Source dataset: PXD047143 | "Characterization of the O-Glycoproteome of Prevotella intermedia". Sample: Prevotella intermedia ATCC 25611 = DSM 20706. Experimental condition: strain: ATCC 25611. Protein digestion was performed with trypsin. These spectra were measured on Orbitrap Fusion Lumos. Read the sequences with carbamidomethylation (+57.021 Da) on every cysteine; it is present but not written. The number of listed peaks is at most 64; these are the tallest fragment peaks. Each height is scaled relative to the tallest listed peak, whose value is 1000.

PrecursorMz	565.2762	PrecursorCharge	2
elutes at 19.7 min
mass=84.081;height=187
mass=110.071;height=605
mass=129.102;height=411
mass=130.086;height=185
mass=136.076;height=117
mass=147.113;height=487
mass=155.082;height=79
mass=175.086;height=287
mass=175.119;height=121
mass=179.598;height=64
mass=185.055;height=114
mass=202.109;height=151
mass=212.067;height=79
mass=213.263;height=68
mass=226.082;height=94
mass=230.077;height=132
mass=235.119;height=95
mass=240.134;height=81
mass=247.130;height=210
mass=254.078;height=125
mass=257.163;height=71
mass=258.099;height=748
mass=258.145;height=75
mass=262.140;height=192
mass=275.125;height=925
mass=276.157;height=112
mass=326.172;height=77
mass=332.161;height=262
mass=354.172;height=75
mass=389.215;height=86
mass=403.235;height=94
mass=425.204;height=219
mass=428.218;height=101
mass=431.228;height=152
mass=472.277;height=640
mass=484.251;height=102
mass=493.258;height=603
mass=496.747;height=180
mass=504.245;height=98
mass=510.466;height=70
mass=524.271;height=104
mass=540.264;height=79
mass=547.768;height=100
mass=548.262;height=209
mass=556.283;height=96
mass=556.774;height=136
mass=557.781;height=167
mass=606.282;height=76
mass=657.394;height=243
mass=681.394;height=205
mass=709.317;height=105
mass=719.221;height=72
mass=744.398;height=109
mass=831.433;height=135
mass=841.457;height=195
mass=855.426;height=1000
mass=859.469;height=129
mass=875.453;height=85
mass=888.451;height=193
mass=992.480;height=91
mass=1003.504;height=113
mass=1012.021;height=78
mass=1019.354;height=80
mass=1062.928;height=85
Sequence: HHPYAVYDK [0.99]
Modified residues: none
Formula: C53H72N14O14
Backbone bonds with an ion: 6 of 8
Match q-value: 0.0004
Order taken from the database: P3-A5
Labelled peaks:
ion	m/z
immonium K-NH3	84.081
immonium H	110.071
y1-H2O	129.102
y1-NH3	130.086
immonium Y	136.076
y1	147.113
a2	247.130
y2	262.140
b2	275.125
int. PYA	332.161
b3-H2O	354.172
y3	425.204
y7 2+	428.218
int. PYAV	431.228
y8 2+	496.747
y4	524.271
b5	606.282
int. PYAVYD	709.317
y7	855.426
y8	992.480